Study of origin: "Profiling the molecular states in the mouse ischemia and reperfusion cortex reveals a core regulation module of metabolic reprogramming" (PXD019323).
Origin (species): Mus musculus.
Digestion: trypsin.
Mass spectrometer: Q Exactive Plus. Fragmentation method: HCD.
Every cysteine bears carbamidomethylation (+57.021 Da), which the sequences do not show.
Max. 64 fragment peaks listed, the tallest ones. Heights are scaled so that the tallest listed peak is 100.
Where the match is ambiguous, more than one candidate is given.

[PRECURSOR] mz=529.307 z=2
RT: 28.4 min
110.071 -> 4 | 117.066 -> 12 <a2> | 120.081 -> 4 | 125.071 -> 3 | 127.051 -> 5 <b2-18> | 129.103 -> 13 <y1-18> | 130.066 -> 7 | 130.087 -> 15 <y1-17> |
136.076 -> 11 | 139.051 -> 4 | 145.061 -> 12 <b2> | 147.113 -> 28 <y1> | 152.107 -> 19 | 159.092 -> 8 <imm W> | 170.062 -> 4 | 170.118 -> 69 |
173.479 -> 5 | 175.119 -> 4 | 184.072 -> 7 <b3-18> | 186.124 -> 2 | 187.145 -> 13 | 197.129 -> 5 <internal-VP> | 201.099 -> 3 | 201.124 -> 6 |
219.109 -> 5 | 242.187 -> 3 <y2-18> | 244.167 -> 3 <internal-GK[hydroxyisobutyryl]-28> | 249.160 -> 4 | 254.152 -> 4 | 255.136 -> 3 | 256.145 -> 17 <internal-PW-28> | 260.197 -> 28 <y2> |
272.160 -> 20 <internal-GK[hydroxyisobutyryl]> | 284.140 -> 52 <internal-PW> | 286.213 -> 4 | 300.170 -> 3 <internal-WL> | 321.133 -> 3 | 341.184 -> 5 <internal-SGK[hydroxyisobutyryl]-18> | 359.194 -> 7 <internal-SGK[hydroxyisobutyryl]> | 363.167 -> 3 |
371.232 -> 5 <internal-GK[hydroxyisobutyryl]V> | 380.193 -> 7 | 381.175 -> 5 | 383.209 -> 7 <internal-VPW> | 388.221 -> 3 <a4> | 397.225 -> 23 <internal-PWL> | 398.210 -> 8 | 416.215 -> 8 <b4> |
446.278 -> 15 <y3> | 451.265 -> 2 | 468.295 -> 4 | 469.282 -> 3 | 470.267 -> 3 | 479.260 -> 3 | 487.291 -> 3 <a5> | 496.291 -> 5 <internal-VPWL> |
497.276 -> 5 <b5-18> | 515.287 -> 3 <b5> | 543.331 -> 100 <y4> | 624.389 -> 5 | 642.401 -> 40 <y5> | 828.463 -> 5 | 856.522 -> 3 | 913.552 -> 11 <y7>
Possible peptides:
1. GSGK[hydroxyisobutyryl]VPWLK (prob. 0.90)
Mods: hydroxyisobutyrylation on K4 | Calculated monoisotopic mass: 1056.5968 Da | Intensity explained: 67% | Taxon: Mus musculus